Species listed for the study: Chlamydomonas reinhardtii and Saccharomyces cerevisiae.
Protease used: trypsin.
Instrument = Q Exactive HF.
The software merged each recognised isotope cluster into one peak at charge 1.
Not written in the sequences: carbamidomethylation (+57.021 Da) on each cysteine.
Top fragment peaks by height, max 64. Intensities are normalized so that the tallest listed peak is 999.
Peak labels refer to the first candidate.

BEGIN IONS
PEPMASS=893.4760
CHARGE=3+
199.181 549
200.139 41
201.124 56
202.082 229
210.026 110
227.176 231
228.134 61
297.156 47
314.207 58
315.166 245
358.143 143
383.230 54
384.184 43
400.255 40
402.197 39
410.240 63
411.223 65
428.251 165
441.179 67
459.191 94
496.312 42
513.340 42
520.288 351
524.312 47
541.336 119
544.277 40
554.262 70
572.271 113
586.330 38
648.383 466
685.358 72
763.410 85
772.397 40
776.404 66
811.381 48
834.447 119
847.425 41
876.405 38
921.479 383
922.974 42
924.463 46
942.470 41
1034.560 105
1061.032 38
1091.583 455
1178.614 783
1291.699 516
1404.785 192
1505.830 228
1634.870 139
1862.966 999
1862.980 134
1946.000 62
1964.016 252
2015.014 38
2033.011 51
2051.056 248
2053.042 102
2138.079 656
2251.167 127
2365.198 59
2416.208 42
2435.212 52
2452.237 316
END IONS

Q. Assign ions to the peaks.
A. 199.18 (a2) | 200.14 (internal NL-CO) | 201.12 (internal IS) | 202.08 (internal SN) | 227.18 (b2) | 228.13 (internal NL) | 297.16 (internal ISN-H2O) | 314.21 (b3) | 315.17 (internal ISN) | 358.14 (internal PME) | 400.26 (a4) | 402.20 (internal SNLS) | 410.24 (b4-H2O) | 411.22 (b4-NH3) | 428.25 (b4) | 459.19 (internal TPME) | 513.34 (a5) | 520.29 (y4) | 524.31 (b5-NH3) | 541.34 (b5) | 572.27 (internal PMETL) | 648.38 (y5) | 685.36 (internal PMETLL) | 763.41 (y6) | 834.45 (y7) | 921.48 (y8) | 922.97 (y17-H2O²⁺) | 1034.56 (y9) | 1061.03 (y20-NH3²⁺) | 1091.58 (y10) | 1178.61 (y11) | 1291.70 (y12) | 1404.79 (y13) | 1505.83 (y14) | 1634.87 (y15) | 1862.97 (y17) | 1946.00 (y18-H2O) | 1964.02 (y18) | 2051.06 (y19) | 2138.08 (y20) | 2251.17 (y21) | 2365.20 (y22) | 2435.21 (y23-NH3) | 2452.24 (y23)

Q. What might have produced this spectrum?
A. LISNLSSTPMETLLSGLSADKPFTR
Confidence: very strong
Competing matches: n/a